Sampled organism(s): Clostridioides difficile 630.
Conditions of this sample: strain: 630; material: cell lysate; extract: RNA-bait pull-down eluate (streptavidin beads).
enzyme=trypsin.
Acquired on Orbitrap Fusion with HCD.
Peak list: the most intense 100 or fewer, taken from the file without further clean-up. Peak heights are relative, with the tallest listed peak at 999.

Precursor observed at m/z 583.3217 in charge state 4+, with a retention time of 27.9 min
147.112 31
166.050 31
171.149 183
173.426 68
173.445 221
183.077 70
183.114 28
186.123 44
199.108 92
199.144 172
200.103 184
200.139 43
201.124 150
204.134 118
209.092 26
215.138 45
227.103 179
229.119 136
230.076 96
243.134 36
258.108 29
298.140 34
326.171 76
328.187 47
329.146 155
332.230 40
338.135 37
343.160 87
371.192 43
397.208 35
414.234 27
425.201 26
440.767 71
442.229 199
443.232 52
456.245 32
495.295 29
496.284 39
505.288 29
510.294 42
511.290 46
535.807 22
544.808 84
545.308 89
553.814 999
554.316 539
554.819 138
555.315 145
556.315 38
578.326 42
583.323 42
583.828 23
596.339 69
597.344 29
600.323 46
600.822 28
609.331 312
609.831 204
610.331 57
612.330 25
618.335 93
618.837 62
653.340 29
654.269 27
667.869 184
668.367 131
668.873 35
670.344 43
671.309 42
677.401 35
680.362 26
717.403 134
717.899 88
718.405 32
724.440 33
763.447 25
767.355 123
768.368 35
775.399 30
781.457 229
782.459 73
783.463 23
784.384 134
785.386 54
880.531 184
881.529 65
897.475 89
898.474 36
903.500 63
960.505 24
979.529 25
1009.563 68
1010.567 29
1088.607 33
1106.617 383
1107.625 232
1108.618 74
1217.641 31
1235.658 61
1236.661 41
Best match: AQELIN[+0.9840]NIVVEPEVGKTYKGK [75%]; AQELINN[+0.9840]IVVEPEVGKTYKGK [20%]
Too few site-determining ions to place the modification firmly.
Protein match: Polyribonucleotide nucleotidyltransferase (pnp, Q18BI4); Location: 610-630
Peak labels (top candidate):
147.112: y_1
204.134: y_2
332.230: y_3
495.295: y_4
596.339: y_5
724.440: y_6
781.457: y_7
880.531: y_8
440.767: y_8++
1009.563: y_9
505.288: y_9++
1106.617: y_10
553.814: y_10++
1235.658: y_11
618.335: y_11++
667.869: y_12++
717.403: y_13++
200.103: b_2
329.146: b_3
442.229: b_4
670.344: b_6
784.384: b_7
897.475: b_8
186.123: y_2-H2O
578.326: y_5-H2O
763.447: y_7-H2O
496.284: y_9-H2O++
1088.607: y_10-H2O
544.808: y_10-H2O++
609.331: y_11-H2O++
183.077: b_2-NH3
425.201: b_4-NH3
767.355: b_7-NH3
414.234: a_4
583.323: prec++++
171.149: VV-CO internal
199.108: EP-CO internal
199.144: VV internal
201.124: IN[+0.9840]-CO internal
209.092: EP-H2O internal
215.138: EL-CO internal
227.103: EP internal
229.119: IN[+0.9840] internal
230.076: N[+0.9840]N internal
243.134: EL internal
258.108: QE internal
326.171: VEP internal
328.187: VVE internal
343.160: IN[+0.9840]N internal
371.192: QEL internal
456.245: LIN[+0.9840]N internal
511.290: PEVGK internal
443.232: b_4 iso1
545.308: y_10-H2O++ iso1
554.316: y_10++ iso1
554.819: y_10++ iso2
597.344: y_5 iso1
609.831: y_11-H2O++ iso1
610.331: y_11-H2O++ iso2
618.837: y_11++ iso1
668.367: y_12++ iso1
668.873: y_12++ iso2
717.899: y_13++ iso1
718.405: y_13++ iso2
782.459: y_7 iso1
783.463: y_7 iso2
785.386: b_7 iso1
881.529: y_8 iso1
898.474: b_8 iso1
1010.567: y_9 iso1
1107.625: y_10 iso1
1108.618: y_10 iso2
1236.661: y_11 iso1